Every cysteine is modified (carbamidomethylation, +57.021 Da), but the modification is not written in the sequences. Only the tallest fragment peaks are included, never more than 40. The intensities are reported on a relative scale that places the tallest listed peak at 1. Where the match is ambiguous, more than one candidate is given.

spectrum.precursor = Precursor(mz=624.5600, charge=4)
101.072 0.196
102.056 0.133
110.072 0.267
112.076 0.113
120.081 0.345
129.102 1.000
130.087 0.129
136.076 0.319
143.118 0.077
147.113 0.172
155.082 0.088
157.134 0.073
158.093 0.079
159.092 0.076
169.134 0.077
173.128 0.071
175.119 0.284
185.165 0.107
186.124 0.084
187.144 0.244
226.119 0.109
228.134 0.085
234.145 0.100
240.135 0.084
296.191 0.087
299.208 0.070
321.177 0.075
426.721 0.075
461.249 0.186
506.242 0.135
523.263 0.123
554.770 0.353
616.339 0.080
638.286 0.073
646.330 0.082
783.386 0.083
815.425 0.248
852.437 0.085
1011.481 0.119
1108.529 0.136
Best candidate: KVAPQNDSFGTQLPPMHQQQSR via the M+1 peak
ID confidence: 30%
Alternatives: KVAPQN[+0.9840]DSFGTQLPPMHQQQSR, probability 25%; KVAPQNDSFGTQ[+0.9840]LPPMHQQQSR, probability 15%; KVAPQ[+0.9840]NDSFGTQLPPMHQQQSR, probability 15%
Source protein: Far upstream element-binding protein 1 (FUBP1, Q96AE4); Location: 77-98; Protein's organism: Homo sapiens
Fragment assignments (best match):
101.072 0.196 <Imm-Q>
102.056 0.133 <n/a>
110.072 0.267 <Imm-H>
112.076 0.113 <n/a>
120.081 0.345 <Imm-F>
129.102 1.000 <n/a>
130.087 0.129 <n/a>
136.076 0.319 <n/a>
143.118 0.077 <n/a>
147.113 0.172 <n/a>
155.082 0.088 <n/a>
157.134 0.073 <n/a>
158.093 0.079 <y1-NH3>
159.092 0.076 <n/a>
169.134 0.077 <n/a>
173.128 0.071 <n/a>
175.119 0.284 <y1>
185.165 0.107 <n/a>
186.124 0.084 <n/a>
187.144 0.244 <n/a>
226.119 0.109 <n/a>
228.134 0.085 <n/a>
234.145 0.100 <n/a>
240.135 0.084 <n/a>
296.191 0.087 <n/a>
299.208 0.070 <b3>
321.177 0.075 <n/a>
426.721 0.075 <n/a>
461.249 0.186 <n/a>
506.242 0.135 <y8^2>
523.263 0.123 <n/a>
554.770 0.353 <y9^2>
616.339 0.080 <n/a>
638.286 0.073 <n/a>
646.330 0.082 <y5>
783.386 0.083 <y6>
815.425 0.248 <n/a>
852.437 0.085 <n/a>
1011.481 0.119 <y8>
1108.529 0.136 <y9>

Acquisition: The specimen is from Homo sapiens. The sample: material: peripheral blood mononuclear cells; treatment: untreated control; extract: nuclear proteins; method: Q Exactive LC-MS/MS. The digestion used trypsin. Fragmented using HCD.